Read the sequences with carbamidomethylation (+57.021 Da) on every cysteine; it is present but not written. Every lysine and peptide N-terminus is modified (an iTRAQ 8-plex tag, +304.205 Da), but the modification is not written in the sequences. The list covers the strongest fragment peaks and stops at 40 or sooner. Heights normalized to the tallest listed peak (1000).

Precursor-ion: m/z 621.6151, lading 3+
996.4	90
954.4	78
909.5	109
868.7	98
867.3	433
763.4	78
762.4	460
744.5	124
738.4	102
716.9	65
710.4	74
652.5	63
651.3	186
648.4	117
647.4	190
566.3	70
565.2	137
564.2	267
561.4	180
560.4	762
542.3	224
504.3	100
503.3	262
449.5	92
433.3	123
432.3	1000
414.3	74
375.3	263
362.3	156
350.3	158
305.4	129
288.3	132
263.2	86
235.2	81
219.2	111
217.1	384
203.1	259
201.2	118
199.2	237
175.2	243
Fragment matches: 175.2 y1 +R | 288.3 y2 +I | 375.3 y3 +S | 432.3 y4 +G | 217.1 y4^2 | 503.3 y5 +A | 560.4 y6 +G | 647.4 y7 +S | 762.4 y8 +D | 909.5 y9 +M(+15.99) | 996.4 y10 +S | 362.3 b1 +G | 564.2 b3 +SD | 651.3 b4 +S | 738.4 b5 +S | 867.3 b6 +E | 954.4 b7 +S | 414.3 y4-H2O | 710.4 a5 | 542.3 y6-H2O or b8-H2O^2 | 433.3 y4+i | 504.3 y5+i | 561.4 y6+i | 763.4 y8+i
Likeliest peptide: GSDSSESM(+15.99)DSGAGSIR (confident, 99%)
Mods: oxidation on M8; Error: -1.7 ppm; Intensity explained: 75%; Peptide ends: one end was not made by the enzyme

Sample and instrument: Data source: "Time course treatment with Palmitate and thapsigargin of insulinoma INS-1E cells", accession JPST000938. Sample: Rattus rattus. Conditions of this sample: material: INS-1E insulinoma cells; strain: INS-1E. Proteins were proteolysed with trypsin. Instrument: LTQ Orbitrap Velos (fragmentation by CID). Fragments were measured at unit resolution, so match them within 0.5 m/z.